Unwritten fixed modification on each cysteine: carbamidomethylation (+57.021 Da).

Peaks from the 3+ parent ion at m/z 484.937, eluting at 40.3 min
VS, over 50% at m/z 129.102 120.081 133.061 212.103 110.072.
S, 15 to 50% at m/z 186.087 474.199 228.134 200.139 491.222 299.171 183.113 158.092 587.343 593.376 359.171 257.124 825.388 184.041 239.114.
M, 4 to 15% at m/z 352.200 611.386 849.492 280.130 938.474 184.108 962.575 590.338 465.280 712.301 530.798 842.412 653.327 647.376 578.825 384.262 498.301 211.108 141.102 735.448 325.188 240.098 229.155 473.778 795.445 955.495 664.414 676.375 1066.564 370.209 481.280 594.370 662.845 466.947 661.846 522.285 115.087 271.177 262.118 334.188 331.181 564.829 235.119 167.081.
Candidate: INAAKIITHPNFN
Est. probability: 99%
Modified residues: none
Elemental formula: C66H105N19O18
Intensity explained: 71%
Measured neutral mass: 1451.789 Da
Cleavage: one end was not made by the enzyme
Order not fixed by the main ion series: I1-N2, I7-H9, P10-N11
Marked peaks:
| m/z | ion |
|---|---|
| 110.072 | imm H |
| 120.081 | imm F |
| 133.061 | y1 |
| 158.092 | internal-NA-CO |
| 184.108 | internal-PN-CO |
| 186.087 | internal-NA |
| 200.139 | a2 |
| 211.108 | b2-NH3 |
| 212.103 | internal-PN |
| 228.134 | b2 |
| 235.119 | internal-HP |
| 239.114 | internal-TH |
| 257.124 | internal-NAA |
| 262.118 | y2-H2O |
| 271.177 | a3 |
| 280.130 | y2 |
| 299.171 | b3 |
| 352.200 | b4-H2O |
| 359.171 | internal-PNF |
| 370.209 | b4 |
| 384.262 | internal-AAKI |
| 465.280 | internal-IITH |
| 474.199 | y4-NH3 |
| 481.280 | b5-NH3 |
| 491.222 | y4 |
| 498.301 | b5 |
| 578.825 | b11-NH3^2 |
| 587.343 | b11^2 |
| 593.376 | b6-H2O |
| 594.370 | b6-NH3 |
| 611.386 | b6 |
| 661.846 | y12-NH3^2 |
| 712.301 | y6-NH3 |
| 825.388 | y7-NH3 |
| 842.412 | y7 |
| 938.474 | y8-NH3 |
| 955.495 | y8 |
| 962.575 | b9 |
| 1066.564 | y9-NH3 |

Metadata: Sample source (organism): Mus musculus. Sample conditions: strain: Sf9 cells; material: purified protein from culture medium (gel band); genotype: expression of mouse Gm11437-FLAG-His; extract: in-gel digestion. Cleaved with chymotrypsin. The experiment used Q Exactive as its mass spectrometer.